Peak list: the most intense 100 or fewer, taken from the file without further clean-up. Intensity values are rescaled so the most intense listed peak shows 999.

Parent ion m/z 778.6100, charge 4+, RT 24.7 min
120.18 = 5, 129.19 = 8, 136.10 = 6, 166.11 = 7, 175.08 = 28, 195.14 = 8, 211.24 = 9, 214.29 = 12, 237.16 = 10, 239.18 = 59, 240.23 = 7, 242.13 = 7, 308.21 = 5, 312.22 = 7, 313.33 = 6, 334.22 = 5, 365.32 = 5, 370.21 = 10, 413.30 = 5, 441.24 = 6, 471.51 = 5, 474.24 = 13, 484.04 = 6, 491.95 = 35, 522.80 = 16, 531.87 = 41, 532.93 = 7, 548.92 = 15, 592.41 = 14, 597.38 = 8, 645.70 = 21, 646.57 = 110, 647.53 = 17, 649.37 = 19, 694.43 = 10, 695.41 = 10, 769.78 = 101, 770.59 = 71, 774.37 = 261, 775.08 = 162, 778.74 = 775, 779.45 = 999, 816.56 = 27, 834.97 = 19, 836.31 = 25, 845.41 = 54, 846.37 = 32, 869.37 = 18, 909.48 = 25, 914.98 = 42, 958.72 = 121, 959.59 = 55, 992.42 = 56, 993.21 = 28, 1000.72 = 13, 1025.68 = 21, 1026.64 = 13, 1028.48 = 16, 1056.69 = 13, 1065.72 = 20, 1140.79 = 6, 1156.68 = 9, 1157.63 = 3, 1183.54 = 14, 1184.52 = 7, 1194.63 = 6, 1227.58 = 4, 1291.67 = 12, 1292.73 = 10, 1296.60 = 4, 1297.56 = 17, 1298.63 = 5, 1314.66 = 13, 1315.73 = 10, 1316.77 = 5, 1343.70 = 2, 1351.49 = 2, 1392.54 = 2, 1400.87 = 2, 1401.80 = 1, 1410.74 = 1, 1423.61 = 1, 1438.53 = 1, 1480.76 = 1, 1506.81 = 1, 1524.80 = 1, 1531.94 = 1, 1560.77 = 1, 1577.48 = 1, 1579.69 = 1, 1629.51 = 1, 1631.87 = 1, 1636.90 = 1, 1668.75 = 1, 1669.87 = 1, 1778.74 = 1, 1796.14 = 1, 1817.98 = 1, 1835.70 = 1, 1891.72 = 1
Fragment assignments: no assignments
Proposed sequence: none found
Precursor neutral mass: 3110.411 Da

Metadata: The specimen is from Homo sapiens. Experimental condition: strain: HEK; material: cell lysate; extract: GFP-Trap immunoprecipitation, on-bead trypsin/LysC digest; time: 2 days after transfection. Enzyme: trypsin. Setup: Orbitrap Fusion, HCD. Fragment tolerance: 0.5 m/z.